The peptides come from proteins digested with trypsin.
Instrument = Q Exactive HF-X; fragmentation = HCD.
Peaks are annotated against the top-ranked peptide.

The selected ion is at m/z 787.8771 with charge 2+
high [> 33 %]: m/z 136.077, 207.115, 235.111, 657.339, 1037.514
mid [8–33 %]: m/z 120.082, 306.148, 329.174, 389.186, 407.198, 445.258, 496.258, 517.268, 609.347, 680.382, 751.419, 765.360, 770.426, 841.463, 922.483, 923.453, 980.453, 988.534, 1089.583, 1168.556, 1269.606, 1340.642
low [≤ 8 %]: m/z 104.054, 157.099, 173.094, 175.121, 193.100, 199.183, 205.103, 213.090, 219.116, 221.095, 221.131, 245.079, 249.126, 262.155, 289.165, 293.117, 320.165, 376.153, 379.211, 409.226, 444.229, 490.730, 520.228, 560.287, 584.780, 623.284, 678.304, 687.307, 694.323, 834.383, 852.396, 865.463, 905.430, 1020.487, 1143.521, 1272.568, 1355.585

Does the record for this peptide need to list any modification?
Yes. The peptide carries the following: deamidation on N6.

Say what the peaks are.
175.121 → y1
262.155 → y2
409.226 → y3
496.258 → y4
609.347 → y5
680.382 → y6
751.419 → y7
865.463 → y8
922.483 → y9
1037.514 → y10
1168.556 → y11
584.780 → y11^2
1269.606 → y12
1340.642 → y13
235.111 → b2
306.148 → b3
407.198 → b4
1020.487 → y10-17
389.186 → b4-18
520.228 → b5-18
207.115 → a2
173.094 → internal AT
219.116 → internal FA
320.165 → internal FAT
104.054 → immonium M
120.082 → immonium F

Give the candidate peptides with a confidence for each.
SFATMN(deam)GNAALSFSR [99%]

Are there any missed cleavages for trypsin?
It has none.

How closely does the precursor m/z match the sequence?
That is an error of +12.8 ppm, since the calculated m/z is 787.8670.

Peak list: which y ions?
y1, y2, y3, y4, y5, y6, y7, y8, y9, y10, y11, y12 and y13.

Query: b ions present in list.
b2, b3 and b4.